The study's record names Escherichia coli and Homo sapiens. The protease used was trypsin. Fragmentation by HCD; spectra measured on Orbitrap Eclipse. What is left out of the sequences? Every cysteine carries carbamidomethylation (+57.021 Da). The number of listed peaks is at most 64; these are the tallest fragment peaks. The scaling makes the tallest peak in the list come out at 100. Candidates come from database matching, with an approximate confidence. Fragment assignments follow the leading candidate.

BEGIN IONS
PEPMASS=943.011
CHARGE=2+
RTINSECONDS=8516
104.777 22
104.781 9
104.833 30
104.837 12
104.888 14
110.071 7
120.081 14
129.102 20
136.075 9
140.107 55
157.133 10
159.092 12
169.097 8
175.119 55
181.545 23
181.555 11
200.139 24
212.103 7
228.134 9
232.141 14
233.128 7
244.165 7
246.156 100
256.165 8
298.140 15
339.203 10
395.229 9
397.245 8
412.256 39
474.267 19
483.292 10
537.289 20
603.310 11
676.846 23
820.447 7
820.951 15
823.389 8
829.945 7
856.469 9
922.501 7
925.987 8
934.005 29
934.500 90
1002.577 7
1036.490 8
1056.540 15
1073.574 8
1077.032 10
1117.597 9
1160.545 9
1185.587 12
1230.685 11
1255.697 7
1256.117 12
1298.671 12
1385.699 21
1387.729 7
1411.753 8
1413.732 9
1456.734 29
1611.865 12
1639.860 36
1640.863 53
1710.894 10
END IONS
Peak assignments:
ion	m/z
y2	246.16
precursor-NH3++	934.50
y1	175.12
y14-NH3	1640.86
b3	412.26
b14	1639.86
precursor-H2O++	934.01
y13-NH3	1456.73
a2	200.14
y12-NH3	1385.70
y9++	537.29
y4	474.27
y9-NH3	1056.54
y10-NH3	1185.59
y11-NH3	1298.67
a14	1611.87
y5	603.31
b4	483.29
b15	1710.89
b3-NH3	395.23
b2	228.13
internal-K(+56.03)A	256.17
y9	1073.57
b12	1411.75
Match: NLK(+56.03)ASLENSLREVEAR, 90%
PTMs: propionylation on K3
Elemental formula: C79H137N25O28
Calculated monoisotopic mass: 1884.0065 Da
Intensity explained: 56%
Species: Homo sapiens